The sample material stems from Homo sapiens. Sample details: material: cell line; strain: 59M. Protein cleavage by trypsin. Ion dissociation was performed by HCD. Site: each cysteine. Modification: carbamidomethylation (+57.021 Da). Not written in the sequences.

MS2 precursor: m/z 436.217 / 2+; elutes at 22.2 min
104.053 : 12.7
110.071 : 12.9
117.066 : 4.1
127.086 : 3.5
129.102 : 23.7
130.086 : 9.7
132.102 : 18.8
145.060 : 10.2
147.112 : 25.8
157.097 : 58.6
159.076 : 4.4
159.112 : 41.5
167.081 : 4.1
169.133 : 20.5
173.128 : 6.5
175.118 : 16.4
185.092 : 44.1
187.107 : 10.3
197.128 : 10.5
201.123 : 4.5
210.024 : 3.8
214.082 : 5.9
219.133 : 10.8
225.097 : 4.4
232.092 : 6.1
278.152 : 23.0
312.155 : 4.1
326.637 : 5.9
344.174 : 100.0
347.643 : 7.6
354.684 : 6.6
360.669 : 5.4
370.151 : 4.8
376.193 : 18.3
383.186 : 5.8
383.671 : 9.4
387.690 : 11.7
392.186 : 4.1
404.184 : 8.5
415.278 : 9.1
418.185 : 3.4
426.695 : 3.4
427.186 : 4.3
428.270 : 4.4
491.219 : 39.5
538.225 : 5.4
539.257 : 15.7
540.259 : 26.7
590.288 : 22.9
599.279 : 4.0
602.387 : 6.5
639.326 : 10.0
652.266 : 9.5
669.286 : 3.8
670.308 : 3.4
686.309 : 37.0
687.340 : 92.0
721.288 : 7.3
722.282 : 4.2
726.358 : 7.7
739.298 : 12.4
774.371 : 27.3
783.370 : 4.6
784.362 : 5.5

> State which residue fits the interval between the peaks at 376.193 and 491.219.
Gap of 115.026 observed, consistent with residue mass 115.027 for aspartate (D).

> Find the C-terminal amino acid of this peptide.
The residue is arginine (R).

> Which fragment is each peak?
y1+ +R at 175.118; y3+ +SN at 376.193; y4+ +D at 491.219; y5+ +V at 590.288; y6+ +P at 687.340; y6++ at 344.174; y7+ +S at 774.371; y7++ at 387.690; b2+ +PS at 185.092; y6-NH3+ at 670.308; b2-H2O+ at 167.081; a2+ at 157.097; int. PV-CO at 169.133; int. PV at 197.128; int. PVD at 312.155

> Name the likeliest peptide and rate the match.
  PSPVDSNR: 0.99

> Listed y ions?
y1, y3, y4, y5, y6 and y7.

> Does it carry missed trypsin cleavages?
No missed cleavages.

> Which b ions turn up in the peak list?
b2.